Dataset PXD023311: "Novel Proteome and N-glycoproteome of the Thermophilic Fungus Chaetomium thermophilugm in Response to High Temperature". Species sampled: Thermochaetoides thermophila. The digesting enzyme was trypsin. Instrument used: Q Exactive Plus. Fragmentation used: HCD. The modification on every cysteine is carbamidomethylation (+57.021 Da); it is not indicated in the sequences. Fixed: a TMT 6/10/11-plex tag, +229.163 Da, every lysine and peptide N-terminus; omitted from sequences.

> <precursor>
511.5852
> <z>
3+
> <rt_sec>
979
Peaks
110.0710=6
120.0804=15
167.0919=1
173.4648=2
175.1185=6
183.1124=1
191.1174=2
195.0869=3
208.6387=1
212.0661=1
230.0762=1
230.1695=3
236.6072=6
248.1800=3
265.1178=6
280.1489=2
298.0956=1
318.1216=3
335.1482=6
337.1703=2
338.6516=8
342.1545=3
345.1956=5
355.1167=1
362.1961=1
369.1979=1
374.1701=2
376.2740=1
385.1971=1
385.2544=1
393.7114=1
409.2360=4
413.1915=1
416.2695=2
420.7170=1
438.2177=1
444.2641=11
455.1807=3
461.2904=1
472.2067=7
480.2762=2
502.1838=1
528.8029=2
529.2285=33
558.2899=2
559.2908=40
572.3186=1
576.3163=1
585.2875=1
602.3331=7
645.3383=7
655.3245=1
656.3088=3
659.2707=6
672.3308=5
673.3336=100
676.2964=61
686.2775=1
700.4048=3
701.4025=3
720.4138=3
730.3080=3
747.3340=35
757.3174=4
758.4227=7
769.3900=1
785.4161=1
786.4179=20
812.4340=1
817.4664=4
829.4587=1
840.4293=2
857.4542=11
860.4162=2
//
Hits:
* DVDNLAFGHCR, 99%
Precursor error: -4.4 ppm
Intensity explained: 86%
Backbone bonds with an ion: 10 of 10
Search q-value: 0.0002
Source protein: L-type lectin-like domain-containing protein (CTHT_0024750, G0S5M0)
Taxon: Chaetomium thermophilum
Observed mass: 1531.734 Da
Order not shown by the fragments: none
Ions assigned: 110.0710: immonium H, 120.0804: immonium F, 167.0919: int. GH-CO, 175.1185: y1, 195.0869: int. GH, 230.0762: int. DN, 230.1695: tag ion, 236.6072: y3++, 265.1178: y4++, 298.0956: int. HC, 318.1216: y2-NH3, 335.1482: y2, 338.6516: y5++, 342.1545: int. FGH, 345.1956: b1, 355.1167: int. GHC, 374.1701: y6++, 413.1915: int. AFGH, 416.2695: a2, 444.2641: b2, 455.1807: y3-NH3, 472.2067: y3, 502.1838: int. FGHC, 529.2285: y4, 559.2908: b3, 645.3383: a4, 655.3245: b4-H2O, 656.3088: b4-NH3, 659.2707: y5-NH3, 673.3336: b4, 676.2964: y5, 730.3080: y6-NH3, 747.3340: y6, 758.4227: a5, 769.3900: b5-NH3, 786.4179: b5, 829.4587: a6, 840.4293: b6-NH3, 857.4542: b6, 860.4162: y7
Probably co-isolated: AATEVAQTDLPPTHPIR, charge 4, m/z 512.28; its peaks: 385.2544: y3, 602.3331: b4, 701.4025: b5, 720.4138: y6, 817.4664: y7